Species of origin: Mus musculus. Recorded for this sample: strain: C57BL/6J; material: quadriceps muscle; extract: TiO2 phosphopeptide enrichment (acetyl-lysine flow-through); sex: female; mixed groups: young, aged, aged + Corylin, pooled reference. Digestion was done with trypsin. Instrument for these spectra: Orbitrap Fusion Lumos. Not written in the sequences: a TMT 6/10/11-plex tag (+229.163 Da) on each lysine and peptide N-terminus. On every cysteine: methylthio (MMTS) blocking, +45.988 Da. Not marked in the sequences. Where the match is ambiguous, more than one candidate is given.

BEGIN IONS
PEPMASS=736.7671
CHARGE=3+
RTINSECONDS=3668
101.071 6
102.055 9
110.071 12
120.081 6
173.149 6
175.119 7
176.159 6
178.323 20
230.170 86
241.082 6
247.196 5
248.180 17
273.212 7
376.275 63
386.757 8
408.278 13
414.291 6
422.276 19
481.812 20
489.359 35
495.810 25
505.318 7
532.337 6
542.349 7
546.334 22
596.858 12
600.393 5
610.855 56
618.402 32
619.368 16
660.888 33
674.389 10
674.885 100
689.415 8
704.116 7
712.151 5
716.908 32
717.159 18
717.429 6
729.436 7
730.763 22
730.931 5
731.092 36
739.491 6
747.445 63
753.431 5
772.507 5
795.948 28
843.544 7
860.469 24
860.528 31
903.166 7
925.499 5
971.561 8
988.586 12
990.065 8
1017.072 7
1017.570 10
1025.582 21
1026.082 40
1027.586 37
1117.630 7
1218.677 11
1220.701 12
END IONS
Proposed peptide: GKQAFTQ[+0.9840]QIEELK - secure, 99%
Chemical formula: C91[13C]12H169N20[15N]3O29
Monoisotopic mass: 2207.2770 Da
Precursor mass error: +1.1 ppm
Explained intensity: 63%
Bond coverage: 10 of 12
Residues whose order the peaks leave open: G1-Q3
Fragment annotation: 376.28 [y1]; 489.36 [y2]; 618.40 [y3]; 747.45 [y4]; 860.53 [y5]; 988.59 [y6]; 1117.63 [y7]; 1218.68 [y8]; 772.51 [b3]; 386.76 [b3++]; 843.54 [b4]; 422.28 [b4++]; 495.81 [b5++]; 546.33 [b6++]; 1220.70 [b7]; 610.86 [b7++]; 674.89 [b8++]; 795.95 [b10++]; 860.47 [b11++]; 600.39 [y3-H2O]; 729.44 [y4-H2O]; 971.56 [y6-NH3]; 730.76 [precursor-H2O+++]; 731.09 [precursor-NH3+++]; 101.07 [Imm-Q]; 102.06 [Imm-E]; 120.08 [Imm-F]; 230.17 [whole tag]